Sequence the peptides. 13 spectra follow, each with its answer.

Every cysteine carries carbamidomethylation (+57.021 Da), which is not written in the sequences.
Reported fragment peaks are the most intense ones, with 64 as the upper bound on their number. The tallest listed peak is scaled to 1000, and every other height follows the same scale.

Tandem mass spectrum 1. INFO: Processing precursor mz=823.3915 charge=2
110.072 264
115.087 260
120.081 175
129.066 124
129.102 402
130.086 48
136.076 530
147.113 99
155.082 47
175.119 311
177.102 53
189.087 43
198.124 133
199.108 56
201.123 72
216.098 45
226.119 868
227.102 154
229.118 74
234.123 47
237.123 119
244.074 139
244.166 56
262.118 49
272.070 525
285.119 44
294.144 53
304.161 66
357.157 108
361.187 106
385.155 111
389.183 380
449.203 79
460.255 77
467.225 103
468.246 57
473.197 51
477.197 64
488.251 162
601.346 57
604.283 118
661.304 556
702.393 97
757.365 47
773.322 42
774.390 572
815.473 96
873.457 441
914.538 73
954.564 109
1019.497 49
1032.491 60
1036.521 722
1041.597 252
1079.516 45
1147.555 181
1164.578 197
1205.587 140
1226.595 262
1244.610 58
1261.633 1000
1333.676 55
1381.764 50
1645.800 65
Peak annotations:
175.119  y1
304.161  y2
467.225  y3
604.283  y4
661.304  y5
774.390  y6
873.457  y7
1036.521  y8
1164.578  y9
1261.633  y10
272.070  b2
385.155  b3
773.322  b6
757.365  y6-NH3
1019.497  y8-NH3
1147.555  y9-NH3
1244.610  y10-NH3
244.074  a2
357.157  a3
198.124  internal-PQ-CO
226.119  internal-PQ
389.183  internal-PQY
488.251  internal-PQYV
110.072  imm H
136.076  imm Y
Likeliest peptide: [-17.0265]-QCIPQYVIGHYER - high, 99%
Share of listed intensity explained: 67%
Observed mass: 1644.768 Da
Residues whose order the peaks leave open: Q1-C2

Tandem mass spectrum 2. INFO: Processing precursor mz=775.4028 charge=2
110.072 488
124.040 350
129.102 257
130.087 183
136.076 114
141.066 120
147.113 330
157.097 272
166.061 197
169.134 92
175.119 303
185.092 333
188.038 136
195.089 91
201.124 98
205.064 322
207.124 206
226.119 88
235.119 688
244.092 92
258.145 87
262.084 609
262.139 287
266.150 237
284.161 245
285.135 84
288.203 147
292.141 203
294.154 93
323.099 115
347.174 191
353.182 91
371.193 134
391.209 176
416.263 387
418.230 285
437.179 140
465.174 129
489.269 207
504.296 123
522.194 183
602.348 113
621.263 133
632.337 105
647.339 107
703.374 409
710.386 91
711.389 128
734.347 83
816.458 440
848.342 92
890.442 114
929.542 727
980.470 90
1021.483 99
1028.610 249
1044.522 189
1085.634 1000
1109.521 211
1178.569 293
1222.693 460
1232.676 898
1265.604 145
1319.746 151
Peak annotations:
175.119  y1
416.263  y4
632.337  y6
703.374  y7
816.458  y8
929.542  y9
1028.610  y10
1085.634  y11
1222.693  y12
1319.746  y13
465.174  b4
522.194  b5
621.263  b6
734.347  b7
437.179  a4
292.141  internal-PHG
294.154  internal-HGV
391.209  internal-PHGV
504.296  internal-PHGVL
110.072  imm H
Likeliest peptide: DDPHGVLIATDVAAR - high, 99%
Share of listed intensity explained: 39%
Observed mass: 1548.791 Da
Residues whose order the peaks leave open: T10-D11, V12-A14

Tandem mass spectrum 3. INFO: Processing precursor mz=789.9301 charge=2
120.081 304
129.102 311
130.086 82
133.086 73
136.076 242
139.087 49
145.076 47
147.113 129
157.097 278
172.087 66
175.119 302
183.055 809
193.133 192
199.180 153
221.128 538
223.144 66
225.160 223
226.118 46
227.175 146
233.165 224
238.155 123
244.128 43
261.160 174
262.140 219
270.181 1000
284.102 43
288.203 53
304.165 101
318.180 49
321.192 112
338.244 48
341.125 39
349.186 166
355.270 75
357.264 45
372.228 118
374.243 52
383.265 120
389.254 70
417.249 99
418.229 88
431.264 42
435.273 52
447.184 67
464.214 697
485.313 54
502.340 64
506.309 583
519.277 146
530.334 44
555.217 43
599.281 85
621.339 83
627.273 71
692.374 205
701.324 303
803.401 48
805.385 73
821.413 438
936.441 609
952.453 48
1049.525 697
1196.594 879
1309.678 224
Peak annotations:
175.119  y1
288.203  y2
435.273  y3
506.309  y4
621.339  y5
692.374  y6
821.413  y7
936.441  y8
1049.525  y9
1196.594  y10
1309.678  y11
157.097  b2
270.181  b3
383.265  b4
530.334  b5
803.401  y7-H2O
139.087  b2-H2O
129.102  a2
355.270  a4
502.340  a5
199.180  internal-LL-CO
227.175  internal-LL
233.165  internal-LF-CO
261.160  internal-LF
374.243  internal-LLF
120.081  imm F
Likeliest peptide: GVLLFIDEADAFLR - high, 99%
Share of listed intensity explained: 57%
Observed mass: 1577.846 Da
Residues whose order the peaks leave open: G1-V2

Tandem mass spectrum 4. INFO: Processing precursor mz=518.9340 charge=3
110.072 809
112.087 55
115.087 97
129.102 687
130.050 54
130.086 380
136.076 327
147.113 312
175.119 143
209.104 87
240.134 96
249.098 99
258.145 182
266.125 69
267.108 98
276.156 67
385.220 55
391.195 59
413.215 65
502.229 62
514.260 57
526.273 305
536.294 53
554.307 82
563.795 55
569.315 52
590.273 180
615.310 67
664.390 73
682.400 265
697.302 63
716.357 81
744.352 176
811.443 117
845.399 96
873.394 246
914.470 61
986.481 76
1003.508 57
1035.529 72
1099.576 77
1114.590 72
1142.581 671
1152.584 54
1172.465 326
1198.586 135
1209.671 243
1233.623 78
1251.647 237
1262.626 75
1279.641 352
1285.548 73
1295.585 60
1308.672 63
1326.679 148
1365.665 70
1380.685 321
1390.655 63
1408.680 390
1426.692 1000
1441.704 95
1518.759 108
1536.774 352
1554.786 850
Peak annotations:
147.113  y1
276.156  y2
413.215  y3
569.315  y4
682.400  y5
811.443  y6
1326.679  y10
1441.704  y11
385.220  b3
514.260  b4
615.310  b5
744.352  b6
873.394  b7
986.481  b8
1142.581  b9
1279.641  b10
1408.680  b11
129.102  y1-H2O
130.086  y1-NH3
258.145  y2-H2O
664.390  y5-H2O
1308.672  y10-H2O
716.357  a6
845.399  a7
1114.590  a9
1251.647  a10
1380.685  a11
1554.786  parent
249.098  internal-HE-H2O
267.108  internal-HE
502.229  internal-DRET
536.294  internal-ELRH
110.072  imm H
112.087  imm R-NH3
Likeliest peptide: LDRETEELRHEK - high, 99%
Share of listed intensity explained: 62%
Observed mass: 1553.780 Da
Residues whose order the peaks leave open: none

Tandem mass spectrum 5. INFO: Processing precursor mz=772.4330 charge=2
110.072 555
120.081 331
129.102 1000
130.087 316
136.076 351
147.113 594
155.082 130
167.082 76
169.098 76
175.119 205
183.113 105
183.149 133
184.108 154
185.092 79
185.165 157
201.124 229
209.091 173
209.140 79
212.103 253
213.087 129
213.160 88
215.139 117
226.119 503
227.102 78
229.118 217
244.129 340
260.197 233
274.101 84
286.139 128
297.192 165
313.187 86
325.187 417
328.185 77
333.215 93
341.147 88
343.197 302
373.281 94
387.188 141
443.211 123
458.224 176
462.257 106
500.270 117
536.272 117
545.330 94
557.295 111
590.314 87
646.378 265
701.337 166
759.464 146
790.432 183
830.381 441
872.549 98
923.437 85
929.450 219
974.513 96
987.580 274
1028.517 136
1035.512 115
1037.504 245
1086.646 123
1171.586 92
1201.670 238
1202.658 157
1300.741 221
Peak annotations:
147.113  y1
260.197  y2
373.281  y3
545.330  y5
646.378  y6
759.464  y7
872.549  y8
987.580  y9
1086.646  y10
1201.670  y11
1300.741  y12
244.129  b2
343.197  b3
458.224  b4
557.295  b5
500.270  b9²⁺
1171.586  b11
129.102  y1-H2O
130.087  y1-NH3
226.119  b2-H2O
227.102  b2-NH3
325.187  b3-H2O
274.101  internal-TGD
286.139  internal-GDI
328.185  internal-VDI
387.188  internal-ITGD
443.211  internal-DVDI
Likeliest peptide: DKVDVDIITGDILK - high, 99%
Share of listed intensity explained: 51%
Observed mass: 1542.851 Da
Residues whose order the peaks leave open: D1-K2, G10-D11

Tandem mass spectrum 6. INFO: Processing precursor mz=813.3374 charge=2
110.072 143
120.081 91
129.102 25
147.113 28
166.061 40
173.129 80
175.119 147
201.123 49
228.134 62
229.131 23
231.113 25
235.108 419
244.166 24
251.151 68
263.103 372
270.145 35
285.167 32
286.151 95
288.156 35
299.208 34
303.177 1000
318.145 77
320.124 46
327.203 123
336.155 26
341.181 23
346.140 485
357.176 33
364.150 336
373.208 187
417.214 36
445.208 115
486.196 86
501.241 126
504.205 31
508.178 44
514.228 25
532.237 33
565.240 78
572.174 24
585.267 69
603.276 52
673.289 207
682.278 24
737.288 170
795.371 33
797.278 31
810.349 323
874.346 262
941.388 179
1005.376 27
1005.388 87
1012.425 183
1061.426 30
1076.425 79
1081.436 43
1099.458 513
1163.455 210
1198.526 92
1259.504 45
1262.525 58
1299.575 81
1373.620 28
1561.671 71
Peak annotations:
175.119  y1
303.177  y2
565.240  y4
737.288  y6
874.346  y7
1005.388  y8
1076.425  y9
1163.455  y10
1262.525  y11
263.103  b2
364.150  b3
1061.426  b10
285.167  y2-H2O
286.151  y2-NH3
501.241  y4-CH4SO
810.349  y7-CH4SO
941.388  y8-CH4SO
1012.425  y9-CH4SO
1099.458  y10-CH4SO
1198.526  y11-CH4SO
1299.575  y12-CH4SO
673.289  y12-H2O²⁺
346.140  b3-H2O
445.208  b4-H2O
532.237  b5-H2O
603.276  b6-H2O
1259.504  b12-CH4SO
235.108  a2
336.155  a3
173.129  internal-TV-CO
201.123  internal-TV
270.145  internal-TVS-H2O
288.156  internal-TVS
110.072  imm H
120.081  imm F
Likeliest peptide: DFTVSAMHGDM[+15.9949]DQR - high, 99%
Share of listed intensity explained: 82%
Observed mass: 1624.660 Da
Residues whose order the peaks leave open: D1-F2, G9-D10, M11-D12

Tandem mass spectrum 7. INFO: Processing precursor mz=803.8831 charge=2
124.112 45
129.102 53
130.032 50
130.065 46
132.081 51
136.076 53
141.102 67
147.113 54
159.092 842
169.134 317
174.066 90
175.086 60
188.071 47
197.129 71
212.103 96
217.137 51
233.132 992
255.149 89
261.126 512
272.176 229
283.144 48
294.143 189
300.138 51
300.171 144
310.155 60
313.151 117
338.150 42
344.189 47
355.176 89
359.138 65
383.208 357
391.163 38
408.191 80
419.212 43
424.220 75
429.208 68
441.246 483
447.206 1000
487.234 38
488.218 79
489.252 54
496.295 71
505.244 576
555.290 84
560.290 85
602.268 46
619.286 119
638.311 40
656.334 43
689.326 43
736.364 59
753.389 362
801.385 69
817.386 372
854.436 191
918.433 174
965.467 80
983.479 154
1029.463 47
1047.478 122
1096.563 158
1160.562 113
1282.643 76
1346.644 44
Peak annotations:
147.113  y1
408.191  y3
505.244  y4
619.286  y5
817.386  y7
918.433  y8
1047.478  y9
1160.562  y10
1346.644  y11
261.126  b2
447.206  b3
560.290  b4
689.326  b5
129.102  y1-H2O
391.163  y3-NH3
441.246  y4-CH4SO
487.234  y4-H2O
488.218  y4-NH3
555.290  y5-CH4SO
656.334  y6-CH4SO
753.389  y7-CH4SO
854.436  y8-CH4SO
983.479  y9-CH4SO
1029.463  y9-H2O
1096.563  y10-CH4SO
1282.643  y11-CH4SO
197.129  b2-CH4SO
383.208  b3-CH4SO
496.295  b4-CH4SO
233.132  a2
419.212  a3
212.103  internal-NP
272.176  internal-LW-CO
300.171  internal-LW
313.151  internal-PTN
359.138  internal-PNM[+15.9949]
159.092  imm W
Likeliest peptide: M[+15.9949]LWLETPTNPNM[+15.9949]K - high, 99%
Share of listed intensity explained: 80%
Observed mass: 1605.752 Da
Residues whose order the peaks leave open: M1-L2, P7-T8, N11-M12

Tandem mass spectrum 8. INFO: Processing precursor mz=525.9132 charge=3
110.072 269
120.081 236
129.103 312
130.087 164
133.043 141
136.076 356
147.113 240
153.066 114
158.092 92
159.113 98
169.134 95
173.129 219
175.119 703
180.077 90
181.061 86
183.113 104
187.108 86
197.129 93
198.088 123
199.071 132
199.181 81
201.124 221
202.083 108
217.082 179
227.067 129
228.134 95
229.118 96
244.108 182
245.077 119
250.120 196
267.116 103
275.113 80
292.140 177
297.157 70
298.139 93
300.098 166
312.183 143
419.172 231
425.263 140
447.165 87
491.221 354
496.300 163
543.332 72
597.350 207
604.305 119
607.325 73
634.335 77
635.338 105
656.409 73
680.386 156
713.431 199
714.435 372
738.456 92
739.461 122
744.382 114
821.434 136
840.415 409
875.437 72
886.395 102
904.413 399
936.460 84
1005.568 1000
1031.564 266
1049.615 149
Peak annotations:
175.119  y1
425.263  y3
496.300  y4
597.350  y5
744.382  y6
904.413  y7
245.077  b2
158.092  y1-NH3
680.386  y6-CH4SO
840.415  y7-CH4SO
886.395  y7-H2O
227.067  b2-H2O
217.082  a2
110.072  imm H
133.043  imm C(cam)
Likeliest peptide: EDINSICM[+15.9949]TALHR - high, 99%
Share of listed intensity explained: 29%
Observed mass: 1574.718 Da
Residues whose order the peaks leave open: E1-D2, I3-I6, L11-H12

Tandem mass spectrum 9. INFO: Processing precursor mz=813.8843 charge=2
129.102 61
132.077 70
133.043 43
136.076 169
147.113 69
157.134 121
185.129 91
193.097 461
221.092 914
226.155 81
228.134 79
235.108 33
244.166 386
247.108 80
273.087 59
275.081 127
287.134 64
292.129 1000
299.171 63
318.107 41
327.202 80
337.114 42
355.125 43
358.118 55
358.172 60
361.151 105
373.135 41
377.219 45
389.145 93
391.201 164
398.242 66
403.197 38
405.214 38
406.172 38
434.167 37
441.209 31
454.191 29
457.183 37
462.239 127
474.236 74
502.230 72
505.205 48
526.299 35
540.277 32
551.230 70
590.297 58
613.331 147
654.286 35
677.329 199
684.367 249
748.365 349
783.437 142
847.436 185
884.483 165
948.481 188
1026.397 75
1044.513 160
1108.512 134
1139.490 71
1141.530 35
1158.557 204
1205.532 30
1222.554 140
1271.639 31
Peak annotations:
147.113  y1
244.166  y2
391.201  y3
462.239  y4
590.297  y5
677.329  y6
748.365  y7
847.436  y8
948.481  y9
1108.512  y10
1222.554  y11
221.092  b2
292.129  b3
405.214  b4
129.102  y1-H2O
226.155  y2-H2O
327.202  y3-CH4SO
398.242  y4-CH4SO
526.299  y5-CH4SO
613.331  y6-CH4SO
684.367  y7-CH4SO
783.437  y8-CH4SO
884.483  y9-CH4SO
1044.513  y10-CH4SO
1158.557  y11-CH4SO
1205.532  y11-NH3
1271.639  y12-CH4SO
502.230  b5-NH3
193.097  a2
377.219  a4
157.134  internal-AL-CO
185.129  internal-AL
228.134  internal-LN
235.108  internal-YA
275.081  internal-NC
287.134  internal-ASQ
299.171  internal-ALN
358.172  internal-ASQA
434.167  internal-SQAM[+15.9949]
133.043  imm C(cam)
136.076  imm Y
Likeliest peptide: GYALNCTVASQAM[+15.9949]PK - high, 99%
Share of listed intensity explained: 85%
Observed mass: 1625.754 Da
Residues whose order the peaks leave open: G1-Y2

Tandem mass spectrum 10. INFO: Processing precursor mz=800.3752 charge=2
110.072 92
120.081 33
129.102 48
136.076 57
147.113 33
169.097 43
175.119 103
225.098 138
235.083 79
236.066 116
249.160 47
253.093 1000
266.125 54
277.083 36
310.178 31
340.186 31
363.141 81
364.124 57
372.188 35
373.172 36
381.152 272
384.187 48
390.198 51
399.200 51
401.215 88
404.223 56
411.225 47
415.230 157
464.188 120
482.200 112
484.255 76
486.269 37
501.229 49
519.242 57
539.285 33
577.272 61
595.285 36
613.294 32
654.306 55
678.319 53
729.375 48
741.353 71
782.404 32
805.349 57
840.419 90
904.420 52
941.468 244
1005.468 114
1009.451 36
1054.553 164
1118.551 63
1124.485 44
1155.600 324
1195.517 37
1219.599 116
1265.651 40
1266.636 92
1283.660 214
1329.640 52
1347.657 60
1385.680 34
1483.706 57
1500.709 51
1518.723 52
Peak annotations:
175.119  y1
401.215  y3
805.349  y6
904.420  y7
1005.468  y8
1118.551  y9
1219.599  y10
1347.657  y11
253.093  b2
381.152  b3
482.200  b4
595.285  b5
384.187  y3-NH3
484.255  y4-CH4SO
613.294  y5-CH4SO
741.353  y6-CH4SO
840.419  y7-CH4SO
941.468  y8-CH4SO
1054.553  y9-CH4SO
1155.600  y10-CH4SO
1283.660  y11-CH4SO
1329.640  y11-H2O
235.083  b2-H2O
363.141  b3-H2O
364.124  b3-NH3
464.188  b4-H2O
577.272  b5-H2O
678.319  b6-H2O
225.098  a2
266.125  internal-HQ
277.083  internal-EM[+15.9949]
110.072  imm H
Likeliest peptide: DHQTLTVQEM[+15.9949]PER - high, 99%
Share of listed intensity explained: 72%
Observed mass: 1598.736 Da
Residues whose order the peaks leave open: D1-H2, Q8-M10, P11-E12

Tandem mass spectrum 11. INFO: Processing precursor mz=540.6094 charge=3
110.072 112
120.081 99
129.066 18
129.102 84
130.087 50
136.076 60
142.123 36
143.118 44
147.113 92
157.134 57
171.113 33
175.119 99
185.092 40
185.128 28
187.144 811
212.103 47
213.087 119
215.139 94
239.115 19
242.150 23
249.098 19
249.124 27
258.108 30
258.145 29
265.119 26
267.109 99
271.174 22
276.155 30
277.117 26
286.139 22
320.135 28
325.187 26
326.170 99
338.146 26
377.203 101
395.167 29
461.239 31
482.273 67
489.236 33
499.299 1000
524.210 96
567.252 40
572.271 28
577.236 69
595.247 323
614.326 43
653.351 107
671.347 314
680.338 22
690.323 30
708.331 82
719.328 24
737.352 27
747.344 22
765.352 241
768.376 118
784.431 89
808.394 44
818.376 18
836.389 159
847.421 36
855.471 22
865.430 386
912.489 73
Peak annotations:
175.119  y1
499.299  y4
614.326  y5
671.347  y6
784.431  y7
855.471  y8
912.489  y9
267.109  b2
338.146  b3
395.167  b4
524.210  b5
595.247  b6
708.331  b7
765.352  b8
836.389  b9
271.174  y2-NH3
482.273  y4-NH3
249.098  b2-H2O
320.135  b3-H2O
577.236  b6-H2O
690.323  b7-H2O
747.344  b8-H2O
818.376  b9-H2O
239.115  a2
567.252  a6
680.338  a7
737.352  a8
808.394  a9
129.066  internal-AG
143.118  internal-LG-CO
157.134  internal-AL-CO
171.113  internal-LG
185.092  internal-DP-CO
185.128  internal-AL
212.103  internal-PN
213.087  internal-DP
242.150  internal-ALG
258.108  internal-EAG
286.139  internal-IGD
325.187  internal-PNL
110.072  imm H
Likeliest peptide: HEAGEALGAIGDPNLR - high, 99%
Share of listed intensity explained: 61%
Observed mass: 1618.806 Da
Residues whose order the peaks leave open: H1-E2, P13-L15

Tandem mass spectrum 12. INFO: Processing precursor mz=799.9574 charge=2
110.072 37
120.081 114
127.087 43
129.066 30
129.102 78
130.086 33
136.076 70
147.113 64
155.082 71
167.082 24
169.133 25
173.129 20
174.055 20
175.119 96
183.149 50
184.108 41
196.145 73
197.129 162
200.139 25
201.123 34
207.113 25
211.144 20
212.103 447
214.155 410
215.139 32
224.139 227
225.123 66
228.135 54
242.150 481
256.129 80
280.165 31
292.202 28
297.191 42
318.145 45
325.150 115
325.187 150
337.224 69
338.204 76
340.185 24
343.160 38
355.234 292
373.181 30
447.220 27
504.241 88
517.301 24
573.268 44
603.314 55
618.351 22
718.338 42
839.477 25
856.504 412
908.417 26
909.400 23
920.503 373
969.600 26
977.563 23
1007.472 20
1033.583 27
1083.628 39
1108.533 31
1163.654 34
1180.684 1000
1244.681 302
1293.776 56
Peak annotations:
175.119  y1
920.503  y7
1033.583  y8
517.301  y8²⁺
1244.681  y10
242.150  b2
355.234  b3
856.504  y7-CH4SO
1083.628  y9-CH4SO
1180.684  y10-CH4SO
1293.776  y11-CH4SO
224.139  b2-H2O
225.123  b2-NH3
337.224  b3-H2O
338.204  b3-NH3
214.155  a2
325.187  internal-IPN
120.081  imm F
Likeliest peptide: QLIPNIPFQM[+15.9949]LLR - fairly high, 90%
Share of listed intensity explained: 64%
Observed mass: 1597.900 Da
Residues whose order the peaks leave open: Q1-L2, P4-N5, P7-L12

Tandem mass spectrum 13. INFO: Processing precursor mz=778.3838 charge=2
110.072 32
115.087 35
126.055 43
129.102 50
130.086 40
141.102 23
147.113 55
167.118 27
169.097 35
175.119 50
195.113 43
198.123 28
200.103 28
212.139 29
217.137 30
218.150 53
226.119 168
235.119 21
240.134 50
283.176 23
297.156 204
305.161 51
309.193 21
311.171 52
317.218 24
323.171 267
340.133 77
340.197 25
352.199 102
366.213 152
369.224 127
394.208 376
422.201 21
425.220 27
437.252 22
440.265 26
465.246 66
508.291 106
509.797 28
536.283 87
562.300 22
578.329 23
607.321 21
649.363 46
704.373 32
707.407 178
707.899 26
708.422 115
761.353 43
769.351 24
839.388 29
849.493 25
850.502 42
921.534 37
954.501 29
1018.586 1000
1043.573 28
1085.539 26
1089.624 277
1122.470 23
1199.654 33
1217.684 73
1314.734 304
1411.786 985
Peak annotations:
147.113  y1
218.150  y2
317.218  y3
954.501  y10
1085.539  y11
129.102  y1-H2O
130.086  y1-NH3
340.133  b3-H2O
1122.470  b11-H2O
110.072  imm H
Likeliest peptide: EPMIMGHEASGVVAK - fairly high, 90%
Share of listed intensity explained: 7%
Observed mass: 1554.753 Da
Residues whose order the peaks leave open: E1-I4, G6-V12

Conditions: Species in the dataset: Spodoptera frugiperda and Trichoplusia ni. Protease for the digest: trypsin. Fragments with a clear isotope pattern were recalculated as singly charged ions.